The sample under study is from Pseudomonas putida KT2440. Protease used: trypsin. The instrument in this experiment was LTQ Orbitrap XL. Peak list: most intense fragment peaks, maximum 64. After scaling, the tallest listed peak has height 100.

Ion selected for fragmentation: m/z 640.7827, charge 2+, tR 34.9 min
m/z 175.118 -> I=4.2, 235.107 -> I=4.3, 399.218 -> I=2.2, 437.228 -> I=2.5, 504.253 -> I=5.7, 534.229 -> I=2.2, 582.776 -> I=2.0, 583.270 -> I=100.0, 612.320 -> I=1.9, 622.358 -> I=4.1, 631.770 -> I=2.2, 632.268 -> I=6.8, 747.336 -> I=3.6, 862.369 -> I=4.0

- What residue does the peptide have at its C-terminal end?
  Arginine, written R.

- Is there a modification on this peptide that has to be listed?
  Yes; deamidation on N4.

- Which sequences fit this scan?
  {"DFRN[Deamidated]NEGGQSR": 0.99}

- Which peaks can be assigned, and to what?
  y_1+ at 175.118; a_2+ at 235.107; y_5+ at 504.253; b_4+ at 534.229; y_10++ at 583.270; precursor-NH3++ at 632.268; y_7+ at 747.336; y_8+ at 862.369